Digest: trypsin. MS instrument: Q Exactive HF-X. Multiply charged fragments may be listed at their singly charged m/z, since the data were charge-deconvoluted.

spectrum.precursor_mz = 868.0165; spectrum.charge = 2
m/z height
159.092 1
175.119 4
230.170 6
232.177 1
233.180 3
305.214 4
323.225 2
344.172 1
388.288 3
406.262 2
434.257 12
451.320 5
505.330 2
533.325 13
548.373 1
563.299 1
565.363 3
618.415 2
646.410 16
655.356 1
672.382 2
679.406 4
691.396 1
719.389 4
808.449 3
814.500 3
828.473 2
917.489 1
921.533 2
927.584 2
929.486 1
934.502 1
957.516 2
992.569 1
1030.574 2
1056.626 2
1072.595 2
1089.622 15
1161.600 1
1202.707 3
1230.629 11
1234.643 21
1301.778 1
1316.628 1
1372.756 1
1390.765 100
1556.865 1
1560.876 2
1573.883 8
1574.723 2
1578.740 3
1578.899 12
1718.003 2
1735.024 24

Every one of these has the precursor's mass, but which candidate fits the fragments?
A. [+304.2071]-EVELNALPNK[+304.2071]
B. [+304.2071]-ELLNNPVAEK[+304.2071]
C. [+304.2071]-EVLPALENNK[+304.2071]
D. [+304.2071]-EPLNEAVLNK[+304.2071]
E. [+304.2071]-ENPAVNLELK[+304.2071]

Best fit: C
The b and y ions that match come to 6 for A, 3 for B, 15 for C, 4 for D and 4 for E.

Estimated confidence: high
Peak labels: {"451.32": "y1", "565.36": "y2", "679.41": "y3", "808.45": "y4", "921.53": "y5", "992.57": "y6", "1089.62": "y7", "1202.71": "y8", "1301.78": "y9", "434.26": "b1", "533.33": "b2", "646.41": "b3", "814.50": "b5", "927.58": "b6", "1056.63": "b7", "1072.60": "y7-NH3", "406.26": "a1", "505.33": "a2", "618.42": "a3", "1735.02": "prec", "305.21": "intact tag"}